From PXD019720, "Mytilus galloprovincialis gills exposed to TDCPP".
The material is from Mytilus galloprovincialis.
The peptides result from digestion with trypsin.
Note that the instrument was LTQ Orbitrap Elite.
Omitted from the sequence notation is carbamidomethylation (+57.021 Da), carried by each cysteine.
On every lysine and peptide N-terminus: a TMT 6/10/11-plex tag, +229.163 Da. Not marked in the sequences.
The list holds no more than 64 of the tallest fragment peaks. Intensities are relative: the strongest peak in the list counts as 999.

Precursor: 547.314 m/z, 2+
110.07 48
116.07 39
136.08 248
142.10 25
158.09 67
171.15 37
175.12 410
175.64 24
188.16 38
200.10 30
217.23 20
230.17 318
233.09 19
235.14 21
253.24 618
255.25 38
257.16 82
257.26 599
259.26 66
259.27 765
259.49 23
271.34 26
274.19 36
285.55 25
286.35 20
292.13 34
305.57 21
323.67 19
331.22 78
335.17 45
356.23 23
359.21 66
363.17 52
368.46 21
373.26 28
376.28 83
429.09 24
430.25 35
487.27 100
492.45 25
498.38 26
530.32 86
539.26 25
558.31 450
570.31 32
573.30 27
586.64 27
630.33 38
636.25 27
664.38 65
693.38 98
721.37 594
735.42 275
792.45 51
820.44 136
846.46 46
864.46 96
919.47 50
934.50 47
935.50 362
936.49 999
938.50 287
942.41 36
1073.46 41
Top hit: EAGAYVVR, confident, 99%
Modified residues: only the fixed ones; Formula: C46[13C]4H81N12[15N]O14; Theoretical neutral mass: 1092.6130 Da; Explained intensity: 41%; Cleavages seen: 7 of 7; Species: Mytilus galloprovincialis
Peak assignments:
mz,ion
175.12,y(1)
274.19,y(2)
373.26,y(3)
664.38,y(6)
735.42,y(7)
359.21,b(1)
430.25,b(2)
487.27,b(3)
558.31,b(4)
721.37,b(5)
820.44,b(6)
158.09,y(1)-NH3
257.16,y(2)-NH3
356.23,y(3)-NH3
331.22,a(1)
530.32,a(4)
693.38,a(5)
792.45,a(6)
200.10,internal AGA
292.13,internal GAY
363.17,internal AGAY
136.08,imm. Y
230.17,intact tag